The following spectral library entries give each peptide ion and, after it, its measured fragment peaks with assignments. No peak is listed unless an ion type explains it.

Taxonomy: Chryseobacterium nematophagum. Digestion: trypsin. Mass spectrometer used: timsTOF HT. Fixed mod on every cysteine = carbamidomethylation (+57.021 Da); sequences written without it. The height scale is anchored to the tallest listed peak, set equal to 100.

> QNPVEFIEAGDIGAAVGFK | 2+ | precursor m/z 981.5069
243.1083[3] "b2"
351.2040[8] "y3"
422.2042[4] "b4-NH3"
439.2285[7] "b4"
450.2701[6] "y4"
521.3074[7] "y5"
550.2606[4] "b5-H2O"
551.2473[21] "b5-NH3"
568.2697[13] "b5"
592.3497[4] "y6"
649.3627[11] "y7"
698.3107[10] "b6-NH3"
715.3365[14] "b6"
800.4319[6] "a7"
811.3979[8] "b7-NH3"
828.4303[8] "b7"
860.4604[18] "y17++"
877.4869[4] "y9"
934.4991[8] "y10"
935.4949[9] "y10 M+1"
957.4701[13] "b8"
1005.5292[25] "y11"
1028.4999[4] "b9"
1116.5664[4] "y12-H2O"
1134.5776[36] "y12"
1247.6627[10] "y13"
1394.7146[5] "y14"
1395.7223[6] "y14 M+1"
1719.9000[62] "y17"
1833.9624[5] "y18"
1962.0043[100] "precursor"
Posterior probability: 0.99

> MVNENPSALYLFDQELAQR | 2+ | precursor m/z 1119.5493
345.1626[18] "b3"
358.1328[11] "internal-NEN"
374.2162[26] "y3"
474.2022[26] "b4"
487.2990[46] "y4"
560.2488[17] "a5"
571.2151[9] "b5-NH3"
588.2444[100] "b5"
616.3411[10] "y5"
685.2961[10] "b6"
744.4014[27] "y6"
754.3156[8] "b7-H2O"
755.3065[9] "b7-NH3"
772.3328[20] "b7"
825.3580[12] "b8-H2O"
826.3373[14] "b8-NH3"
843.3656[35] "b8"
859.4254[53] "y7"
956.4518[52] "b9"
1004.4988[12] "y17++"
1282.6384[45] "y10"
1379.6633[13] "b12"
1395.7314[45] "y11"
1650.8436[46] "y14"
1764.8837[18] "y15"
1989.9706[14] "y17-H2O"
Posterior probability: 0.99

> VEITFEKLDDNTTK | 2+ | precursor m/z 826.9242
443.2480[3] "b4"
463.2510[4] "y4"
578.2819[1] "y5"
590.3174[1] "b5"
693.3116[2] "y6"
703.8665[2] "y12-H2O++"
712.8661[4] "y12++"
719.3694[1] "b6"
768.3822[2] "y13-H2O++"
777.3851[1] "y13++"
788.3750[1] "y7-H2O"
806.3837[4] "y7"
847.4567[1] "b7"
934.4811[4] "y8"
960.5329[1] "b8"
1063.5198[3] "y9"
1075.5648[1] "b9"
1210.5953[6] "y10"
1311.6439[6] "y11"
1652.8392[100] "precursor"
Posterior probability: 0.99